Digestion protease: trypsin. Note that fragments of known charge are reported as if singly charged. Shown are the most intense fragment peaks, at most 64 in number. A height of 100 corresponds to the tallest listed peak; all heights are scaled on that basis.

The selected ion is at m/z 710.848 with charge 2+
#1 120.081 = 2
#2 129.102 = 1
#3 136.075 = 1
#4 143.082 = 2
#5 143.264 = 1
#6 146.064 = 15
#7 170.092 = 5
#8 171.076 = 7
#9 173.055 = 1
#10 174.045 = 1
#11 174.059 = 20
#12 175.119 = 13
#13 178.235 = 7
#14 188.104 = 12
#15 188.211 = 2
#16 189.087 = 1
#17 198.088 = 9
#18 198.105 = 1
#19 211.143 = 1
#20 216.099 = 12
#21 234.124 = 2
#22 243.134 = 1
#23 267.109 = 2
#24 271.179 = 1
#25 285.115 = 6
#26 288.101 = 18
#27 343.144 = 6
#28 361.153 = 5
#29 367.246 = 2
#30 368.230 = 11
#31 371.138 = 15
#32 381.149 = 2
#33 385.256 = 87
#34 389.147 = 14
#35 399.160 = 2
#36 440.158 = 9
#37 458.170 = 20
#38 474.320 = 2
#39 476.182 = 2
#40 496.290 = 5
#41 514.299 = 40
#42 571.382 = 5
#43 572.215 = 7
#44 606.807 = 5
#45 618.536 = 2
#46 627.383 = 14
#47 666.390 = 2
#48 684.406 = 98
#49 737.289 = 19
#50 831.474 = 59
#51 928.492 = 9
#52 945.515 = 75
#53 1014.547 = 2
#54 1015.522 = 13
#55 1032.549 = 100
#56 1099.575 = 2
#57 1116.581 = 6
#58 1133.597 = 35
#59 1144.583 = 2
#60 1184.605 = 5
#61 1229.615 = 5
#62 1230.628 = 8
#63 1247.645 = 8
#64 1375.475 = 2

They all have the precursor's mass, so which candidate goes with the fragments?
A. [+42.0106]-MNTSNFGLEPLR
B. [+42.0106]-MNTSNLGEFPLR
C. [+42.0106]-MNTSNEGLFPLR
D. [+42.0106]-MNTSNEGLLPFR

It is A, [+42.0106]-MNTSNFGLEPLR. Matching the b and y ions to the spectrum gives 15 for A, 11 for B, 11 for C and 10 for D.

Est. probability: 99%
Assignments: 175.119 -> y1; 385.256 -> y3; 514.299 -> y4; 627.383 -> y5; 684.406 -> y6; 831.474 -> y7; 945.515 -> y8; 1032.549 -> y9; 1133.597 -> y10; 1247.645 -> y11; 174.059 -> b1; 288.101 -> b2; 389.147 -> b3; 476.182 -> b4; 737.289 -> b6; 271.179 -> y2-NH3; 367.246 -> y3-H2O; 368.230 -> y3-NH3; 496.290 -> y4-H2O; 666.390 -> y6-H2O; 928.492 -> y8-NH3; 1014.547 -> y9-H2O; 1015.522 -> y9-NH3; 371.138 -> b3-H2O; 458.170 -> b4-H2O; 572.215 -> b5-H2O; 146.064 -> a1; 361.153 -> a3; 171.076 -> int. TS-H2O; 188.104 -> int. NT-CO; 189.087 -> int. TS; 198.088 -> int. NT-H2O; 211.143 -> int. PL; 216.099 -> int. NT; 243.134 -> int. LE; 120.081 -> immonium F